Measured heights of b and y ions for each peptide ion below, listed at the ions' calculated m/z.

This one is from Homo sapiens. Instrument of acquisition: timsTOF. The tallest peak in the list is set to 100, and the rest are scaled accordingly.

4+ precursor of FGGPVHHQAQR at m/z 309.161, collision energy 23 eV
303.178 = 17 <y2+>, 320.170 = 44 <y5++>, 359.171 = 24 <b4+>,
374.215 = 42 <y3+>, 388.699 = 28 <y6++>, 438.233 = 27 <y7++>,
486.760 = 21 <y8++>, 502.273 = 76 <y4+>, 515.271 = 27 <y9++>,
595.299 = 12 <b6+>, 639.332 = 100 <y5+>, 776.391 = 41 <y6+>,
875.459 = 11 <y7+>

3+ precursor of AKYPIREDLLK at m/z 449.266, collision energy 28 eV
260.197 = 40 <y2+>, 363.203 = 41 <b3+>, 373.281 = 24 <y3+>,
487.259 = 53 <b8++>, 492.298 = 100 <y8++>, 543.801 = 48 <b9++>,
573.340 = 17 <b5+>, 573.830 = 60 <y9++>, 773.452 = 13 <y6+>,
886.536 = 38 <y7+>, 973.510 = 40 <b8+>, 983.588 = 37 <y8+>

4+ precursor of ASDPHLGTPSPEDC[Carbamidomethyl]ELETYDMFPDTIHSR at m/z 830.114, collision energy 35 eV
413.214 = 29 <y7++>, 508.215 = 33 <b5+>, 530.757 = 52 <b11++>,
595.278 = 45 <b12++>, 613.342 = 62 <y5+>, 621.299 = 19 <b6+>,
691.314 = 100 <y11++>, 728.369 = 25 <y6+>, 732.807 = 43 <b14++>,
741.838 = 54 <y12++>, 779.368 = 57 <b8+>, 797.328 = 54 <b15++>,
806.359 = 65 <y13++>, 825.421 = 49 <y7+>, 853.870 = 50 <b16++>,
862.901 = 39 <y14++>, 927.422 = 57 <y15++>, 963.453 = 55 <b10+>,
968.915 = 86 <b18++>, 972.490 = 32 <y8+>, 1064.951 = 51 <y17++>,
1103.530 = 37 <y9+>, 1107.960 = 38 <b20++>, 1129.472 = 29 <y18++>,
1189.548 = 24 <b12+>, 1482.668 = 16 <y12+>

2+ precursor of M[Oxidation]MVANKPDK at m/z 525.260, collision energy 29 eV
262.140 = 92 <y2+>, 359.193 = 100 <y3+>, 378.152 = 40 <b3+>,
449.189 = 62 <b4+>, 487.287 = 46 <y4+>, 601.330 = 69 <y5+>,
672.367 = 41 <y6+>, 771.436 = 93 <y7+>, 902.476 = 52 <y8+>

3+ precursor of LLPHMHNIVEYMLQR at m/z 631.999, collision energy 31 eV
422.218 = 100 <b7++>, 717.355 = 61 <y11++>, 785.885 = 37 <y12++>,
839.408 = 69 <y6+>, 843.429 = 35 <b7+>, 938.476 = 33 <y7+>

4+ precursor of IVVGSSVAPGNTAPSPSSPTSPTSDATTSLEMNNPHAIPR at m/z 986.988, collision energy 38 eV
456.282 = 79 <b5+>, 713.419 = 29 <b8+>, 1153.621 = 52 <b13+>,
1169.061 = 49 <y22++>, 1212.577 = 100 <y23++>, 1304.619 = 61 <y25++>,
1348.135 = 71 <y26++>

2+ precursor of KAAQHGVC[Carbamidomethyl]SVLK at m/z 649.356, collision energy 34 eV
399.235 = 70 <b4+>, 446.297 = 99 <y4+>, 536.294 = 100 <b5+>,
606.328 = 49 <y5+>, 692.384 = 92 <b7+>, 705.396 = 90 <y6+>,
762.418 = 32 <y7+>, 899.477 = 82 <y8+>, 1027.535 = 82 <y9+>,
1038.515 = 61 <b10+>, 1098.572 = 56 <y10+>, 1169.609 = 36 <y11+>

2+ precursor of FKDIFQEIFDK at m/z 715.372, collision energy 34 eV
262.140 = 19 <y2+>, 276.171 = 38 <b2+>, 391.198 = 49 <b3+>,
409.208 = 58 <y3+>, 504.282 = 33 <b4+>, 522.292 = 32 <y4+>,
651.335 = 66 <y5+>, 651.350 = 45 <b5+>, 779.393 = 78 <y6+>,
779.409 = 29 <b6+>, 908.451 = 14 <b7+>, 926.462 = 88 <y7+>,
1021.535 = 23 <b8+>, 1039.546 = 42 <y8+>, 1154.573 = 100 <y9+>,
1168.604 = 10 <b9+>, 1282.668 = 10 <y10+>, 1283.631 = 9 <b10+>

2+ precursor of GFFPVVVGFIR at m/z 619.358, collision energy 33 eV
288.203 = 44 <y2+>, 352.166 = 69 <b3+>, 492.293 = 99 <y4+>,
548.287 = 59 <b5+>, 591.361 = 77 <y5+>, 647.355 = 44 <b6+>,
690.430 = 74 <y6+>, 746.424 = 41 <b7+>, 789.498 = 66 <y7+>,
886.551 = 100 <y8+>, 1033.619 = 96 <y9+>

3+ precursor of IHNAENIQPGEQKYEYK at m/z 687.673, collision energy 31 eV
365.193 = 46 <b3+>, 396.704 = 100 <b7++>, 571.280 = 55 <y9++>,
602.282 = 23 <y4+>, 679.316 = 52 <b6+>, 792.400 = 38 <b7+>,
811.900 = 70 <b14++>, 848.912 = 48 <y14++>, 858.436 = 41 <y6+>,
905.934 = 62 <y15++>, 920.458 = 23 <b8+>, 1141.552 = 49 <y9+>

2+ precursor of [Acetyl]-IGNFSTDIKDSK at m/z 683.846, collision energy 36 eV
234.145 = 43 <y2+>, 327.166 = 24 <b3+>, 474.235 = 37 <b4+>,
477.267 = 40 <y4+>, 705.378 = 40 <y6+>, 806.425 = 17 <y7+>,
893.457 = 100 <y8+>, 1040.526 = 26 <y9+>, 1133.547 = 20 <b10+>,
1154.569 = 43 <y10+>, 1211.590 = 44 <y11+>

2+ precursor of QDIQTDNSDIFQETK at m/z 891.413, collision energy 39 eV
244.093 = 34 <b2+>, 248.160 = 86 <y2+>, 357.177 = 100 <b3+>,
377.203 = 69 <y3+>, 485.235 = 75 <b4+>, 505.262 = 88 <y4+>,
586.283 = 79 <b5+>, 652.330 = 78 <y5+>, 701.310 = 58 <b6+>,
765.414 = 63 <y6+>, 815.353 = 85 <b7+>, 880.441 = 79 <y7+>,
1081.516 = 74 <y9+>, 1130.496 = 37 <b10+>, 1297.591 = 82 <y11+>,
1534.666 = 64 <b13+>, 1538.733 = 40 <y13+>